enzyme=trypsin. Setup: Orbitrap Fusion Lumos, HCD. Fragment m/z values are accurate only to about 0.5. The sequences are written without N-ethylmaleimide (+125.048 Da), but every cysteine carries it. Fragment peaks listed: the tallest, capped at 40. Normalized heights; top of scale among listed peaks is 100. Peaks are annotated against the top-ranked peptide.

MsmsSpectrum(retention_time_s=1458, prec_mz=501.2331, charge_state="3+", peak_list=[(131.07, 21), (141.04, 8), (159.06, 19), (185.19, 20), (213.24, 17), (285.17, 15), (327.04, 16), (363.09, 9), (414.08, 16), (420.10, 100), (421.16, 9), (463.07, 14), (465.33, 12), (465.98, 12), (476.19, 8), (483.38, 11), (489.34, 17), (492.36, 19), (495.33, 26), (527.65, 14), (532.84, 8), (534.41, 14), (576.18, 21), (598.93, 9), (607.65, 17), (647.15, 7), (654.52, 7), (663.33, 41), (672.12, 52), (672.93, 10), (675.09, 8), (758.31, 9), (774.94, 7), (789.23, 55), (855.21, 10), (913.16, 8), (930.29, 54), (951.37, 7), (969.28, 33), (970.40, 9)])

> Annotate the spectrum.
363.09 y3+, 420.10 y4+, 647.15 y6+, 930.29 y9+, 465.98 y9++, 534.41 y10++, 607.65 y11++, 672.12 y12++, 159.06 b2+, 855.21 b8+, 969.28 b9+, 598.93 y11-H2O++, 663.33 y12-H2O++, 141.04 b2-H2O+, 951.37 b9-H2O+, 532.84 b10-H2O++, 131.07 a2+, 495.33 precursor-H2O+++, 421.16 y4+ 13C, 970.40 b9+ 13C

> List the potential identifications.
GTEFHPGENIGMGR
Reliability: 99%

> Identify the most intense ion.
m/z: 420.10 | Ion: y4+ | Description: the last 4 residues (GMGR), charge 1+

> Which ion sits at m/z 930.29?
The peak at m/z 930.29 is the ion y9+, which here means the last 9 residues (PGENIGMGR), charge 1+.

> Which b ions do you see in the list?
b2, b8 and b9.